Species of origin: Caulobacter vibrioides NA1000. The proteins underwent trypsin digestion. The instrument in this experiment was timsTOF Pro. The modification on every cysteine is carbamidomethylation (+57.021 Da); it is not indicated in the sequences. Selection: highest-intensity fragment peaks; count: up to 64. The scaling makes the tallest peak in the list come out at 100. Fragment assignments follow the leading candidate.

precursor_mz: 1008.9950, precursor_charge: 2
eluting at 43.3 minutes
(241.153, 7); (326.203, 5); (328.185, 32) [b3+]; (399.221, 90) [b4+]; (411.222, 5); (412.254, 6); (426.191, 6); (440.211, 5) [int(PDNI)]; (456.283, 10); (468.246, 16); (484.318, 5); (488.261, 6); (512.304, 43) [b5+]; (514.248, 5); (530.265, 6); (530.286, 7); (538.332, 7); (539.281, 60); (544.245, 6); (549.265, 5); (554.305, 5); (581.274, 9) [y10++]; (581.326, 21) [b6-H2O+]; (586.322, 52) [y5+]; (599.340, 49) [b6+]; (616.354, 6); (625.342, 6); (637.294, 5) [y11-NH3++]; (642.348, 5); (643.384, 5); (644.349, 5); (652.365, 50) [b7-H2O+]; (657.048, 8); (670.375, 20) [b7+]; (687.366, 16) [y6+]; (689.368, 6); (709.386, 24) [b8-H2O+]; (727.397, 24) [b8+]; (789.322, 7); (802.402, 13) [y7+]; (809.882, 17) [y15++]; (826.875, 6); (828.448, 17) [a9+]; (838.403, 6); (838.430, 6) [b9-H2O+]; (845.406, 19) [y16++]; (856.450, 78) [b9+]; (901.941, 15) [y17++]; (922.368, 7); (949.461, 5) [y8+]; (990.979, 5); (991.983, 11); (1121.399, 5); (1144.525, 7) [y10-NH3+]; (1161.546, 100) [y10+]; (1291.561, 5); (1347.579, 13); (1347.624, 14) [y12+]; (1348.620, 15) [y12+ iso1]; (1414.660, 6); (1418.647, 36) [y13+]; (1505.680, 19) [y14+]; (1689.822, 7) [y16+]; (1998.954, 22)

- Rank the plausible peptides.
  1. DVIALSAGEPDFDTPDNIK: almost certain